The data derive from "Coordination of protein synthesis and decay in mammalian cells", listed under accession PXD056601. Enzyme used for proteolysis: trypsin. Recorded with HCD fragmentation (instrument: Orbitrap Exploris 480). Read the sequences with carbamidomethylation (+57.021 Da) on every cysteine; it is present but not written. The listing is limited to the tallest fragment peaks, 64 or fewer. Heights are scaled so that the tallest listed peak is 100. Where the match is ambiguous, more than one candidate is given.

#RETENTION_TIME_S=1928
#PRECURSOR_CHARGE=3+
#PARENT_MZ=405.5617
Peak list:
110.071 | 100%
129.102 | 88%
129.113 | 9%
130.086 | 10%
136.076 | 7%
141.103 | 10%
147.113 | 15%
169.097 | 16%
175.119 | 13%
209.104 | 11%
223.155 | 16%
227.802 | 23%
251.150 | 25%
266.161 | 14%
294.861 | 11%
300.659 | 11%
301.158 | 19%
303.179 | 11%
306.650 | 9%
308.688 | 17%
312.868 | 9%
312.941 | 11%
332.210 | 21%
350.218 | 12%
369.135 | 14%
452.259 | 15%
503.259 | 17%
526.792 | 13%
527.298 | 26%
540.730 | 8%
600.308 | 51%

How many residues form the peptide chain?
Residues: 10.

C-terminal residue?
R = arginine.

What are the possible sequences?
HLVHKPAEQR
Estimated probability: 99%

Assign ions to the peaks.
* 110.07 = H immonium
* 600.31 = y5
* 251.15 = b2
* 332.21 = b3-H2O
* 503.26 = y4
* 223.16 = a2
* 169.10 = internal-PA
* 266.16 = internal-HK
* 175.12 = y1
* 350.22 = b3
* 303.18 = y2
* 300.66 = y5^2
* 141.10 = internal-PA-CO
* 129.11 = R immonium

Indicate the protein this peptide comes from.
Ribonucleoside-diphosphate reductase subunit M2 (Rrm2, P11157), residues 280 to 289.

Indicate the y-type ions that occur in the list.
y1, y2, y4 and y5.

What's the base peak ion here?
The identity of the m/z 110.071 peak is H immonium: the immonium ion of histidine.

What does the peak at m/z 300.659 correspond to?
What appears at m/z 300.659 is y5^2, namely the last 5 residues (PAEQR), charge 2+.